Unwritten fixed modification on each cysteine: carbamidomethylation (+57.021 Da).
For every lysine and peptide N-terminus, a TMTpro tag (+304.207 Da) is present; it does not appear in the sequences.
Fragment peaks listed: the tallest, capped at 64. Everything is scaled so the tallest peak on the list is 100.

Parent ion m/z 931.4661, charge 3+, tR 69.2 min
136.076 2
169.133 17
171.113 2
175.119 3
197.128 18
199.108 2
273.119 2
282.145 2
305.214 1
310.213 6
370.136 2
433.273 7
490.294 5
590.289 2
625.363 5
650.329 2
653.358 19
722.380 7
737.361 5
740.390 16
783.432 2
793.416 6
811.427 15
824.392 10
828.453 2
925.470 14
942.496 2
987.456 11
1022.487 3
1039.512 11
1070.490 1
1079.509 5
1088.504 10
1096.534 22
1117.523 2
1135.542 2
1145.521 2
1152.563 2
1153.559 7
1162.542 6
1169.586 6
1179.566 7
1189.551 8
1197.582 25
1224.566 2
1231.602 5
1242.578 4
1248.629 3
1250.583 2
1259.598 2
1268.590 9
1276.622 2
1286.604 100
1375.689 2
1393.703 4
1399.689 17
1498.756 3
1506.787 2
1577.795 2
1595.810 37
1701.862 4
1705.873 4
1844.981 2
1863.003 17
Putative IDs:
  QGYSANNGTPVLPTTYSSSMSGIR, 99%
PTMs: only the fixed ones
Formula: C113[13C]7H191N31[15N]2O41S
Theoretical neutral mass: 2791.3771 Da
Share of listed intensity explained: 86%
Measured neutral mass: 2791.376 Da
Fragment assignments: 136.076 (imm Y) | 169.133 (int(PV-CO)) | 171.113 (int(GI)) | 175.119 (y1) | 197.128 (int(PV)) | 199.108 (int(TP)) | 273.119 (int(SAN)) | 305.214 (whole tag) | 310.213 (int(PVL)) | 433.273 (b1) | 490.294 (b2) | 625.363 (a3) | 650.329 (y6) | 653.358 (b3) | 722.380 (b4-H2O) | 737.361 (y7) | 740.390 (b4) | 783.432 (a5) | 793.416 (b5-H2O) | 811.427 (b5) | 824.392 (y8) | 925.470 (b6) | 987.456 (y9) | 1022.487 (b7-NH3) | 1039.512 (b7) | 1070.490 (y10-H2O) | 1079.509 (b8-NH3) | 1088.504 (y10) | 1096.534 (b8) | 1169.586 (a9) | 1179.566 (b9-H2O) | 1189.551 (y11) | 1197.582 (b9) | 1268.590 (y12-H2O) | 1276.622 (b10-H2O) | 1286.604 (y12) | 1375.689 (b11-H2O) | 1393.703 (b11) | 1399.689 (y13) | 1498.756 (y14) | 1506.787 (b12) | 1577.795 (y15-H2O) | 1595.810 (y15)

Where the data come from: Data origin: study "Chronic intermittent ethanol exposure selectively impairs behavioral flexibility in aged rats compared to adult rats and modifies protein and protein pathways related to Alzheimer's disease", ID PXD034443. The biological material was derived from Rattus norvegicus. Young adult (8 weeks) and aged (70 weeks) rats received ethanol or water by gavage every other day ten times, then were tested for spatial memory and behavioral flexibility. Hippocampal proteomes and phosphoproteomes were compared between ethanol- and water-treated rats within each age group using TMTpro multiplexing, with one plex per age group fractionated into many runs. Sample conditions: material: hippocampus; time: aged (70 weeks old at start); tmt mix: ethanol gavage and water gavage rats; fraction: 4. Peptides were generated by digestion with trypsin. The experiment used Q Exactive HF as its mass spectrometer.